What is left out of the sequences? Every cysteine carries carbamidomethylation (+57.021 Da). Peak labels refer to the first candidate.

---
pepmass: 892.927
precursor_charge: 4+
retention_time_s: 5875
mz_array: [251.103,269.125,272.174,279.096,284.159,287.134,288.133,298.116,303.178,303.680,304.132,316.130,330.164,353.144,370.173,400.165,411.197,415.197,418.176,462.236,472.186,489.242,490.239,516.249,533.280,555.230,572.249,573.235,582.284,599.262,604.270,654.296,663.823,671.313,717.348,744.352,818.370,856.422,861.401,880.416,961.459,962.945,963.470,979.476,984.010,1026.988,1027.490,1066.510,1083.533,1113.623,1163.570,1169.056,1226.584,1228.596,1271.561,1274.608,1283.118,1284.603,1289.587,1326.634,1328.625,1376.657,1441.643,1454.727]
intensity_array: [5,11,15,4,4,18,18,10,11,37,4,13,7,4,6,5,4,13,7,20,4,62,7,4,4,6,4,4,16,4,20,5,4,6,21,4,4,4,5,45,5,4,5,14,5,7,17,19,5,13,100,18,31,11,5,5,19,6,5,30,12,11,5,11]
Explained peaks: 303.178 = y3 +GAR | 489.242 = y5 +GE | 604.270 = y6 +D | 717.348 = y7 +L | 880.416 = y8 +Y | 979.476 = y9 +V | 490.239 = y9^2+ | 1066.510 = y10 +S | 1163.570 = y11 +P | 582.284 = y11^2+ | 1326.634 = y12 +Y | 663.823 = y12^2+ | 1454.727 = y13 +K | 1026.988 = y19^2+ | 1083.533 = y20^2+ +L | 1169.056 = y22^2+ +GN | 1226.584 = y23^2+ +D | 1283.118 = y24^2+ +I | 304.132 = b3 +AMT | 418.176 = b4 +N | 818.370 = b8 | 1289.587 = b12 | 1027.490 = b28^3+ | 415.197 = y4-NH3 | 1274.608 = y24-NH3^2+ | 400.165 = b4-H2O | 472.186 = b5-NH3 | 572.249 = b6-H2O | 573.235 = b6-NH3 | 671.313 = b7-H2O | 1271.561 = b12-H2O | 269.125 = internal TNA-H2O | 284.159 = internal PSV | 287.134 = internal TNA | 288.133 = internal EW-CO | 298.116 = internal EW-H2O | 316.130 = internal EW | 330.164 = internal TVE | 411.197 = internal AHTT | 462.236 = internal TTMK | 516.249 = internal TVEW
Best candidate: AMTNATVEWIDGNLGAHTTMKYPSVYLDGEGAR
Estimated confidence: very high
Could also be: nothing close
Modifications: none; Formula: C155H238N42O51S2; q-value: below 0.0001; Protein match: Fe-S cluster assembly protein SufB (sufB, A0AAX1K1K6); Organism: Streptococcus mutans; Observed mass: 3567.679 Da; Order taken from the database: A1-T3, A5-E8, G15-M20, G29-E30, G31-R33

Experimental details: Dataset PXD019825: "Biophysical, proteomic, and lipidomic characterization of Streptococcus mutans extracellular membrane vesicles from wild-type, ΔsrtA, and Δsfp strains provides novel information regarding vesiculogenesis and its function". The specimen is from Streptococcus mutans serotype C. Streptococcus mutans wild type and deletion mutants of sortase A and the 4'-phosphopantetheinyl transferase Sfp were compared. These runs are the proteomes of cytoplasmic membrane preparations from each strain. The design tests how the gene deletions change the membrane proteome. Experimental condition: material: cytoplasmic membrane; medium: Terleckyj defined medium; genotype: wild type. Proteins were cut into peptides with trypsin. The peptides were measured on Q Exactive HF.